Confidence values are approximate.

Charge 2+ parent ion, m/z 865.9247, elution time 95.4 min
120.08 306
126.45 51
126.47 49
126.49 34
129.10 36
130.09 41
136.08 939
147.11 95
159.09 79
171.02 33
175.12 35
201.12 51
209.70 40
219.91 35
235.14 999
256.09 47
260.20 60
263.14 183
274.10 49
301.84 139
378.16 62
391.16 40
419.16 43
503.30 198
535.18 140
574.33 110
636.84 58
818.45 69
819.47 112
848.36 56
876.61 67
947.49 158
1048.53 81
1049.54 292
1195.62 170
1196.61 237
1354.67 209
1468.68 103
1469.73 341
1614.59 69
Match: YVDGTFTELMAGWIK
P(correct): 99%
Modifications: none
Chemical formula: C81H119N17O23S
Monoisotopic mass: 1729.8385 Da
Explained intensity: 64%
Bond coverage: 10 of 14
From protein: Calcineurin-like phosphoesterase domain-containing protein (SMACR_01344, A0A8S8ZXE6)
Residues: 612-626
Taxon: Sordaria macrospora
Termini: one end was not made by the enzyme
Assignments:
235.14 a2+
136.08 immonium Y
120.08 immonium F
503.30 y4+
263.14 b2+
1195.62 y10+
947.49 y8+
574.33 y5+
1468.68 y13+
147.11 y1+
1048.53 y9+
159.09 immonium W
818.45 y7+
378.16 b3+
260.20 y2+
274.10 internal-DGT
256.09 internal-DGT-H2O
130.09 y1-NH3+
129.10 y1-H2O+

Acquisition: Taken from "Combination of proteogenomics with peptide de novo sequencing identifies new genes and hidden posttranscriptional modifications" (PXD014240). Species sampled: Sordaria macrospora. The sample: strain: R19027 (wild type); genotype: wild type; genome: PRJNA391581; material: mycelium; time: 7 days; medium: BMM liquid medium; method: trypsin digestion, pH 8. The peptides come from proteins digested with trypsin.